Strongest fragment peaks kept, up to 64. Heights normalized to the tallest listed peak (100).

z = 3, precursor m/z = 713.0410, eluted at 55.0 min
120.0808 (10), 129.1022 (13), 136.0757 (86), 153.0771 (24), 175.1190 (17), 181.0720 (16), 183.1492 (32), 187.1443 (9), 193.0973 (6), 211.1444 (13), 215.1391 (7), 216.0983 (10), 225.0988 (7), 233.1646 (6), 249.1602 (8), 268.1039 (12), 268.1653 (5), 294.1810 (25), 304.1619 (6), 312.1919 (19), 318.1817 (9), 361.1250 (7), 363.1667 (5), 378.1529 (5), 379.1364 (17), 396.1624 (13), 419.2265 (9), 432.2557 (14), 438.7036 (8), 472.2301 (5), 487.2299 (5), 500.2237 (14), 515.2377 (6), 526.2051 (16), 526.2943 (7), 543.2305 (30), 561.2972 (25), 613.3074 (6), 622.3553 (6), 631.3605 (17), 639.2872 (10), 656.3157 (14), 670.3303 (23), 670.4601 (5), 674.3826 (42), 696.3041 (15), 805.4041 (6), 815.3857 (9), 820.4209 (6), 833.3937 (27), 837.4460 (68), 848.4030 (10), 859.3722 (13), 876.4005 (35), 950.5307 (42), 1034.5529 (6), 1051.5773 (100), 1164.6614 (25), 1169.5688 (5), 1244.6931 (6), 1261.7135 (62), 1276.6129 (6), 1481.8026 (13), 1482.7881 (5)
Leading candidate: [Carbamyl]-HSQFLGYPITLYLEKER
Probability correct: 0.50
Could also be: [Carbamyl]-HSQFIGYPITLYLEKER (0.50)
The sequence fits with Ile and with Leu.
Precursor neutral mass: 2136.101 Da
Peak annotations (first sequence): y1 175.1190; y2 304.1619; y3 432.2557; y4 561.2972; y5 674.3826; y6 837.4460; y6^2 419.2265; y7 950.5307; y8 1051.5773; y8^2 526.2943; y9 1164.6614; y10 1261.7135; y10^2 631.3605; y12 1481.8026; b1 181.0720; b2 268.1039; b3 396.1624; b4 543.2305; b5 656.3157; b7 876.4005; b7^2 438.7036; b8^2 487.2299; y6-NH3 820.4209; y8-NH3 1034.5529; y10-NH3 1244.6931; y10-H2O^2 622.3553; b3-H2O 378.1529; b3-NH3 379.1364; b4-NH3 526.2051; b5-NH3 639.2872; b6-NH3 696.3041; b7-NH3 859.3722; b10-H2O 1169.5688; a1 153.0771; a4 515.2377; a7 848.4030; internal-PI-CO 183.1492; internal-IT-CO 187.1443; internal-PI 211.1444; internal-IT 215.1391; internal-SQ 216.0983; internal-PIT-H2O 294.1810; internal-PIT 312.1919; internal-FLG 318.1817; internal-SQF 363.1667; immonium F 120.0808; immonium Y 136.0757

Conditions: In terms of species, the sample is from Homo sapiens. Conditions of this sample: clinical group: histologically normal; time: fetal; material: testis; extract: basic reversed-phase peptide fractionation; method: basic reversed-phase fractionation, LTQ Orbitrap Elite; fraction: 01. For digestion, trypsin was used. Ions fragmented via HCD.